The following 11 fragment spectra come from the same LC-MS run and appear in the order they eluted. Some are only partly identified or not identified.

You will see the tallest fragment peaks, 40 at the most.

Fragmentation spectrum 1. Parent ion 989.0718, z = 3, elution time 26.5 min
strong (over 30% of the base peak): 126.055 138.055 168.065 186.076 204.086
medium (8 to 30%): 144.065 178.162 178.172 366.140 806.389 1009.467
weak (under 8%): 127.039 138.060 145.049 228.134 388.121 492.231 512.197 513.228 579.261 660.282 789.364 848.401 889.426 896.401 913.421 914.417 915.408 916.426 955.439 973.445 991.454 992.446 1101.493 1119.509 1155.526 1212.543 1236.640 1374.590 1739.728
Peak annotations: HexNAc 204.086; HexNAc fragment 138.055; HexNAc-2H2O 168.065; HexNAc-H2O 186.076; Y0 806.389; Y1 1009.467; HexHexNAc 366.140; HexNAc fragment 144.065; Y1+Fuc 1155.526; y5 579.261; Y2 1212.543; b2 228.134; HexHexNAcFuc 512.197; b6 660.282; Y3 1374.590; b5-18 513.228; y4 492.231
Call: NISSEEK, glycosylated (about 2159 Da of glycan, composition uncertain)
Confidence: 90%
Lower-ranked matches: none

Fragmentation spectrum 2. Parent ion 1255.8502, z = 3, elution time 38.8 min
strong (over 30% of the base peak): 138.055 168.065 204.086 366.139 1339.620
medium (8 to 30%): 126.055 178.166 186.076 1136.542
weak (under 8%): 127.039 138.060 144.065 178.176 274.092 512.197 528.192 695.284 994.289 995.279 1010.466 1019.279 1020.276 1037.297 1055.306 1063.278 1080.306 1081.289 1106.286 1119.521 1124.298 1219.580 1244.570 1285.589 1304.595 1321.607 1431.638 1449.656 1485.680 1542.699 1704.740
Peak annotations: -
Call: not identified

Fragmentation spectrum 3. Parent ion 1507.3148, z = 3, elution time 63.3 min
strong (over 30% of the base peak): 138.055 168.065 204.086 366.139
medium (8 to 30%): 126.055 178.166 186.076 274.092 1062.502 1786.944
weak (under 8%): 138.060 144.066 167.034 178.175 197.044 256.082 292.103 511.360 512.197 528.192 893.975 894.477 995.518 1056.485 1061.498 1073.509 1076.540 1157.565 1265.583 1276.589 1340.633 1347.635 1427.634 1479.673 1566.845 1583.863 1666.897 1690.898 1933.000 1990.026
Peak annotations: -
Call: no reliable match

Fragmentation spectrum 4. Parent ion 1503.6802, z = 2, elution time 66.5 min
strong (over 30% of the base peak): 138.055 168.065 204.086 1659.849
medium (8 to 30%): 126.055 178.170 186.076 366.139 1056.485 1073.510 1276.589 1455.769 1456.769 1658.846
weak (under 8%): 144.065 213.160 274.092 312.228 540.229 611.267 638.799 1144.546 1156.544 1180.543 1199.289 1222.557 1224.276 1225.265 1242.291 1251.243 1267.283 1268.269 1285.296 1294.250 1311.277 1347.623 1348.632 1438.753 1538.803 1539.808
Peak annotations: HexNAc fragment 138.055; HexNAc 204.086; HexNAc-2H2O 168.065; Y1 isotope 1659.849; HexHexNAc 366.139; Y1 1658.846; HexNAc-H2O 186.076; Y0 isotope 1456.769; Y0 1455.769; y10 1073.510; y10-17 1056.485; HexNAc fragment 144.065; b2 213.160; b3 312.228; y11 1144.546; int PPSEEA 611.267; int PPSEE 540.229
Call: VLVAPPSEEANTTK with an N-glycan of about 1550 Da, composition not settled, taking the precursor as the M+1 isotope peak
Confidence: 90%
Lower-ranked matches: none

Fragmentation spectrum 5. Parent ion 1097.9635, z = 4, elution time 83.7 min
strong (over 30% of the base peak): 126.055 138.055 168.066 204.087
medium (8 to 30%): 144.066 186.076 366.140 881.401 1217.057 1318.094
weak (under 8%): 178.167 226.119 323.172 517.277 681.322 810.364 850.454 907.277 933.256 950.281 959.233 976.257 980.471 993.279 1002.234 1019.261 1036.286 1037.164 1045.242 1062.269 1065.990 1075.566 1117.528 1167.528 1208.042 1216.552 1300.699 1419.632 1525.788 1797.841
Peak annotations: HexNAc 204.087; HexNAc fragment 138.055; HexNAc-2H2O 168.066; HexNAc-H2O 186.076; HexHexNAc 366.140; Y1^2 1318.094; y7 881.401; HexNAc fragment 144.066; Y0^2 isotope 1217.057; Y0^2 1216.552; y9 1117.528; y5 681.322; y8 980.471; Y2^2 1419.632; y19^2 1065.990; y6 810.364
Call: SDVPNTSPNSTSQHVAEFETER, glycosylated (about 1956 Da of glycan, composition uncertain), taking the precursor as the M+1 isotope peak
Confidence: 90%
Lower-ranked matches: none

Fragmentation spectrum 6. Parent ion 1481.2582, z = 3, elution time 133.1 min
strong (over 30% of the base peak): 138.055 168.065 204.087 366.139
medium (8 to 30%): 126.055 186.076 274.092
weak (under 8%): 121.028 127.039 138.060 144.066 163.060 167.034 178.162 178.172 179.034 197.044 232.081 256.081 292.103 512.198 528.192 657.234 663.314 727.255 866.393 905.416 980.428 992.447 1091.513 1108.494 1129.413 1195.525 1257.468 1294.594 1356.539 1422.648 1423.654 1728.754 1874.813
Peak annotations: -
Call: no reliable match

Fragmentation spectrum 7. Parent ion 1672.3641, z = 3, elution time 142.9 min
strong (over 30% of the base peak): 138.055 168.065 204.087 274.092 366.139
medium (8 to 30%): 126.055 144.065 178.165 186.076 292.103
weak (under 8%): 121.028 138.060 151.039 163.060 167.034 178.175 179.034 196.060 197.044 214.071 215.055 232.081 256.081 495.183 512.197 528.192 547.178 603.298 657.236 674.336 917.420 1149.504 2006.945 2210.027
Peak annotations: HexNAc 204.087; HexNAc fragment 138.055; HexHexNAc 366.139; HexNAc-2H2O 168.065; NeuAc-H2O 274.092; HexNAc-H2O 186.076; NeuAc 292.103; HexNAc fragment 144.065; y5 603.298; Hex2HexNAc 528.192; Y1 2210.027; HexHexNAcFuc 512.197; y6 674.336; Y0 2006.945; HexHexNAcNeuAc 657.236; y8 917.420; y10 1149.504
Call: AVISMLNETMNEAPEETK, glycosylated (about 3008 Da of glycan, composition uncertain)
Confidence: 90%
Lower-ranked matches: none

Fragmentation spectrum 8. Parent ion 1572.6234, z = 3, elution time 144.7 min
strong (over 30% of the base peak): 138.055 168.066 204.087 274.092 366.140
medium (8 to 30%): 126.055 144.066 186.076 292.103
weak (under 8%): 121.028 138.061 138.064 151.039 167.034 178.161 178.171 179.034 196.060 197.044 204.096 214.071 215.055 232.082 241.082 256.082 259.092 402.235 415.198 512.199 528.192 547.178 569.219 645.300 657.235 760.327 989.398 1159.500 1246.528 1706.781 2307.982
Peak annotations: -
Call: not identified

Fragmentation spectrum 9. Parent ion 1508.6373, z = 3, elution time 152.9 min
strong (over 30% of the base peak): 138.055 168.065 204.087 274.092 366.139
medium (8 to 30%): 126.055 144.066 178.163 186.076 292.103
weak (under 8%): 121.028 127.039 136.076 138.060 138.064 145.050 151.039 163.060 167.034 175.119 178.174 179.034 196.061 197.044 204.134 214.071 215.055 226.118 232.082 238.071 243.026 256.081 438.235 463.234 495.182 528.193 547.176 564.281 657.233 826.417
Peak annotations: -
Call: not identified

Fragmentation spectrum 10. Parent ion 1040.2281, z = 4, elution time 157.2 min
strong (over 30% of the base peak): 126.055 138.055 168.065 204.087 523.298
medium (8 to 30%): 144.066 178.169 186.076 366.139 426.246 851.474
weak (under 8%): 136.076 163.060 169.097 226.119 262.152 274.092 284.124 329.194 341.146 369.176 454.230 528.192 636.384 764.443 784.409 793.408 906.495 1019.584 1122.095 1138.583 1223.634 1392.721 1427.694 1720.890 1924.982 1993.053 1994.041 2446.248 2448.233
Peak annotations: HexNAc 204.087; HexNAc fragment 138.055; y5 523.298; HexNAc-2H2O 168.065; HexNAc-H2O 186.076; HexHexNAc 366.139; y9 851.474; HexNAc fragment 144.066; y4 426.246; y6 636.384; Y1^2 1223.634; y8 764.443; b5 454.230; b17 1720.890; b9 906.495; y3 329.194; b13 1392.721; b8 793.408; b20-18 1994.041; Y0^2 1122.095; Hex2HexNAc 528.192; int PGE 284.124; Y1 2446.248; b10 1019.584; y5^2 262.152; int GPGE 341.146
Call: IGPGEPLELLC(cam)NVSGALPPPGR plus an N-glycan near 1915 Da; its composition is open
Confidence: 90%
Lower-ranked matches: none

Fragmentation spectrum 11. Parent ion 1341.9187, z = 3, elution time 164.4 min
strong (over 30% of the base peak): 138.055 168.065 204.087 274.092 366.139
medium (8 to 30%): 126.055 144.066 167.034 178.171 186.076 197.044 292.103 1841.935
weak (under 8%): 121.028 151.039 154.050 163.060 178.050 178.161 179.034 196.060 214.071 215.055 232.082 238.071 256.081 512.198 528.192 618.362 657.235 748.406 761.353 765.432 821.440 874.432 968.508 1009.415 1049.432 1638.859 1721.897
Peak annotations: HexNAc 204.087; HexNAc fragment 138.055; HexNAc-2H2O 168.065; HexHexNAc 366.139; HexNAc-H2O 186.076; Y1 1841.935; HexNAc fragment 144.066; Y0 1638.859; y5 618.362; Hex2HexNAc 528.192; y6 765.432; b7 761.353; b8 874.432; HexHexNAcFuc 512.198; y6-17 748.406
Call: MTQESALIFPFLNK plus an N-glycan near 2385 Da; its composition is open
Confidence: 90%
Lower-ranked matches: none

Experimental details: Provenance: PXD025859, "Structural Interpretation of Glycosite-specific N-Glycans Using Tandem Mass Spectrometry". Sample details: organism: Mus musculus; material: brain; treatment: untreated; extract: C18 desalting, MAX then HILIC glycopeptide enrichment. The protein sample was treated with trypsin for digestion. Instrument: Orbitrap Fusion Lumos (fragmentation by HCD).